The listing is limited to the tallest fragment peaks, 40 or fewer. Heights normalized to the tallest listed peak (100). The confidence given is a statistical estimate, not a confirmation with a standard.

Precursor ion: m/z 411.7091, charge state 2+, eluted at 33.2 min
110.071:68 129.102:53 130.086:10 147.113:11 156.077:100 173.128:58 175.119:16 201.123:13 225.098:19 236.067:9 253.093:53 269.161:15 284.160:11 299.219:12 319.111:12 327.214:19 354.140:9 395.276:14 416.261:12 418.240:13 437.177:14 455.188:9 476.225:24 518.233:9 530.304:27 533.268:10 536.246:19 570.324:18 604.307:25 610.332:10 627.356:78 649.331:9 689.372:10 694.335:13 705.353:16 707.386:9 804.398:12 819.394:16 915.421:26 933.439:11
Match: DHTTVLH
Conf.: fairly confident
Runners-up: DHTTVIH [doubtful]
Leucine and isoleucine cannot be told apart here.
Calculated mass: 821.4032 Da
Precursor mass error: +0.6 ppm
Bonds covered: 6 of 6
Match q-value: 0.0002
Measured neutral mass: 821.404 Da
Termini: one end was not made by the enzyme
Peak annotations for the leading candidate: 156.077 y1, 269.161 y2, 570.324 y5, 707.386 y6, 253.093 b2, 354.140 b3, 455.188 b4, 689.372 y6-H2O, 437.177 b4-H2O, 536.246 b5-H2O, 649.331 b6-H2O, 225.098 a2, 110.071 imm H

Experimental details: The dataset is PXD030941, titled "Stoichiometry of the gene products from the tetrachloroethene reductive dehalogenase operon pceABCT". Proteins were proteolysed with trypsin. Acquired on Orbitrap Exploris 480.